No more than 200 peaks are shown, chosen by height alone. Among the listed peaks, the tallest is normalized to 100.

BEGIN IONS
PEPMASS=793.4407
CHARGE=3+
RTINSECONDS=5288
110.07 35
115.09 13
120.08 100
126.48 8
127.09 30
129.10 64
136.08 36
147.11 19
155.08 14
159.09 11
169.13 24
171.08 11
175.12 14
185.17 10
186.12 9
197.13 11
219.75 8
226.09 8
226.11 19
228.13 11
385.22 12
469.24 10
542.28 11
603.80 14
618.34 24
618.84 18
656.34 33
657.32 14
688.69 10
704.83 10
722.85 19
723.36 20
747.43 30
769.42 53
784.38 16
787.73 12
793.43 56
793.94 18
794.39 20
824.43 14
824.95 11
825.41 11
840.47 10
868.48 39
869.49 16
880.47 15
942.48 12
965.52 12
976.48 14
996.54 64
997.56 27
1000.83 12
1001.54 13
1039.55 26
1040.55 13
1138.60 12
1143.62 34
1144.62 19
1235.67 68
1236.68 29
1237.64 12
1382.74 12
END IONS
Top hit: RELQELVQFPVEYPDKFLK
Estimated confidence: 0.90
Calculated mass: 2377.2682 Da
Precursor mass error: +13.5 ppm
Explained intensity: 63%
Bond coverage: 9 of 18
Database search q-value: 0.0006
Stretches of unproven order: R1-E5, E12-Y13, P14-L18
Assigned peaks:
- imm F, 120.08
- y1-H2O, 129.10
- imm Y, 136.08
- y1, 147.11
- int PV-CO, 169.13
- int PV, 197.13
- int VQ, 228.13
- b6++, 385.22
- y10++, 618.34
- y10++ M+1, 618.84
- b5, 656.34
- y6, 747.43
- b6, 769.42
- prec+++, 793.43
- b7, 868.48
- b7 M+1, 869.49
- b8, 996.54
- b8 M+1, 997.56
- y8, 1039.55
- y8 M+1, 1040.55
- y9, 1138.60
- b9, 1143.62
- b9 M+1, 1144.62
- y10, 1235.67
- y10 M+1, 1236.68
- y11, 1382.74

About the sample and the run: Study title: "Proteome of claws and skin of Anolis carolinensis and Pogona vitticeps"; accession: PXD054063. The study's record names Anolis carolinensis and Pogona vitticeps. The study tests whether genes linked to claws (hair keratin homologs and epidermal differentiation complex genes EDYM1 and EDCCs) are expressed as proteins in lizard claws. Claws or claw-bearing toes and skin of the green anole and bearded dragon were compared by shotgun proteomics. Tissue lysed in urea/thiourea/CHAPSO/DTT at 70 °C, homogenized, reduced, alkylated, SP3 bead cleanup, trypsin/LysC digestion, SPE; nano-LC Ultimate 3000 with Orbitrap Exploris 480 and FAIMS. Sample details: material: back skin. Cleavage enzyme: trypsin. MS/MS on Orbitrap Exploris 480, fragmentation by HCD.